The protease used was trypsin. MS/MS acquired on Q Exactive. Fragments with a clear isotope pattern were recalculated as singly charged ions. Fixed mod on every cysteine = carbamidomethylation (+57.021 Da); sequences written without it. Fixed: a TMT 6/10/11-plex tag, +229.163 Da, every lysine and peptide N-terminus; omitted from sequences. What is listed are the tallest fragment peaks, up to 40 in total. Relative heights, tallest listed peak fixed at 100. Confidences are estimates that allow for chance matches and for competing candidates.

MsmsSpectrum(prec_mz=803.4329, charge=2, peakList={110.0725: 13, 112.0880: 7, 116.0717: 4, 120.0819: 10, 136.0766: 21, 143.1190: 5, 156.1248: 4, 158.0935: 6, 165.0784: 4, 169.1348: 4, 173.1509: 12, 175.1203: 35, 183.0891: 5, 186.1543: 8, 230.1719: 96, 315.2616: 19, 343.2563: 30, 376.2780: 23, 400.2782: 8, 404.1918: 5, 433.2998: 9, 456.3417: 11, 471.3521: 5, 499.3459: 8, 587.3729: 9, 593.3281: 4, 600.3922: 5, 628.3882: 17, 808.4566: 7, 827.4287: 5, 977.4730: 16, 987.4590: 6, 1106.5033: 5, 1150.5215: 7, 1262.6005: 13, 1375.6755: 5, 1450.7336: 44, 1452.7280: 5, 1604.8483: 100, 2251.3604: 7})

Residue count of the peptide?
Its length is 9 residues.

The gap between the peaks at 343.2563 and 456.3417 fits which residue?
The difference is 113.0854, which corresponds to leucine or isoleucine (L/I), residue mass 113.0841.

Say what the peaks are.
376.28 (y1), 433.30 (y2), 593.33 (y3), 827.43 (y5), 987.46 (y6), 1150.52 (y7), 343.26 (b1), 456.34 (b2), 315.26 (a1), 120.08 (imm F), 136.08 (imm Y), 230.17 (tag ion)

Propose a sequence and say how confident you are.
LLYCSFCGK
Posterior probability: 98%

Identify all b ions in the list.
b1 and b2.

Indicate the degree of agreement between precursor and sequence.
The error is +3.2 ppm relative to the theoretical m/z of 803.4303.

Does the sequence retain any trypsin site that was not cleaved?
No, none.